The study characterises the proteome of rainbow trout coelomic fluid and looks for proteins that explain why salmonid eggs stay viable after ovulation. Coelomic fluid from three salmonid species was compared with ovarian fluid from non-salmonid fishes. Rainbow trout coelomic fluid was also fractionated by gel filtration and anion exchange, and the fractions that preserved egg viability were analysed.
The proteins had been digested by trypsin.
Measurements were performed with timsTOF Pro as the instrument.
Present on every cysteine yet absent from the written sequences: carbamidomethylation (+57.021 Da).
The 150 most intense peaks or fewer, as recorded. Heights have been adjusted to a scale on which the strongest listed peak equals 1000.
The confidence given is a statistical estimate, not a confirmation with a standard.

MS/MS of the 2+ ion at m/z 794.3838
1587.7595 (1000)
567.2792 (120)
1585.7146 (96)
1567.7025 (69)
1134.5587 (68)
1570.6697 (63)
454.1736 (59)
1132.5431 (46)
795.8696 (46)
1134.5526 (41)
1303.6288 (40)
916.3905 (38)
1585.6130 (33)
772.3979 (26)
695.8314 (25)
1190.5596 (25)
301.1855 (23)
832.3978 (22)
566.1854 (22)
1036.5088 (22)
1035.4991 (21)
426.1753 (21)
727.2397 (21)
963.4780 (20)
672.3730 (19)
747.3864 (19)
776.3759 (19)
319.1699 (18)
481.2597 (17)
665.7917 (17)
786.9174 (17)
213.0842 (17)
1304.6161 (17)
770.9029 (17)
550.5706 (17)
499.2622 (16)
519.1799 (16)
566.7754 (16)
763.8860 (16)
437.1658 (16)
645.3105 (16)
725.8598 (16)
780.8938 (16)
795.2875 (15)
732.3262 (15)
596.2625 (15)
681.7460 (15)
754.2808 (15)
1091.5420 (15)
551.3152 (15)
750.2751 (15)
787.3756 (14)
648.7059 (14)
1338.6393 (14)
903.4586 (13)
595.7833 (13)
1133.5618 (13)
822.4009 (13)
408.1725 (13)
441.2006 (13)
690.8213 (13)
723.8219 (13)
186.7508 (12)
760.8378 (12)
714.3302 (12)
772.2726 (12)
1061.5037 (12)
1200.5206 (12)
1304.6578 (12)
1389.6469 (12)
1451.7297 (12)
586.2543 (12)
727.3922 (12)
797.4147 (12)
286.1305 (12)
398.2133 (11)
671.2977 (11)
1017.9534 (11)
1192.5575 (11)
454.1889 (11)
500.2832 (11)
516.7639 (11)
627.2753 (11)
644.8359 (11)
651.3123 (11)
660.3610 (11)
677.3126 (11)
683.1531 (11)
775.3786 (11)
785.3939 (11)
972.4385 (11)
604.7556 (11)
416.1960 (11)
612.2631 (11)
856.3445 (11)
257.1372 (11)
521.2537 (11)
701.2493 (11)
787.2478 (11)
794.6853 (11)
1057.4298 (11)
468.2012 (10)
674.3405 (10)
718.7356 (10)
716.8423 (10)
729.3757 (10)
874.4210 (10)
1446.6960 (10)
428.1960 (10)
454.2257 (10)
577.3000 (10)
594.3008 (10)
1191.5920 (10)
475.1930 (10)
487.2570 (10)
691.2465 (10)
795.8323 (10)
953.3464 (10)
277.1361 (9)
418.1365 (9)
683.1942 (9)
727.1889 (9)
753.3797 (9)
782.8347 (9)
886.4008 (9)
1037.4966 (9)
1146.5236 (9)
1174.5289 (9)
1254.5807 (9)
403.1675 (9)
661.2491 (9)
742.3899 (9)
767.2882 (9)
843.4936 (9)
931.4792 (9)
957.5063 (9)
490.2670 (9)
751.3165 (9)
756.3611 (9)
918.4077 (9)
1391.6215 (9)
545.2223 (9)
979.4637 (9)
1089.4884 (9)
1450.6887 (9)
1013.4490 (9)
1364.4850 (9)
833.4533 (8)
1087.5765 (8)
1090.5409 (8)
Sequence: HFLTQECPEWLK
ID confidence: 90%
Elemental formula: C73H106N18O20S | Monoisotopic mass: 1586.7551 Da | Precursor mass error: -1.3 ppm | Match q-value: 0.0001 | Neutral mass: 1586.753 Da | Order not fixed by the main ion series: Q5-E6, E9-K12
Peak labels: p (1587.7595) | y10 (1303.6288) | b7 (916.3905) | y9 (1190.5596) | y6 (832.3978) | y5 (672.3730) | b4-18 (481.2597) | b4 (499.2622) | y11^2+ (725.8598) | y9^2+ (595.7833) | b3 (398.2133) | p-18^2+ (785.3939) | a2 (257.1372) | y11-18^2+ (716.8423) | b6 (756.3611) | y8 (1089.4884) | y11 (1450.6887) | b8 (1013.4490)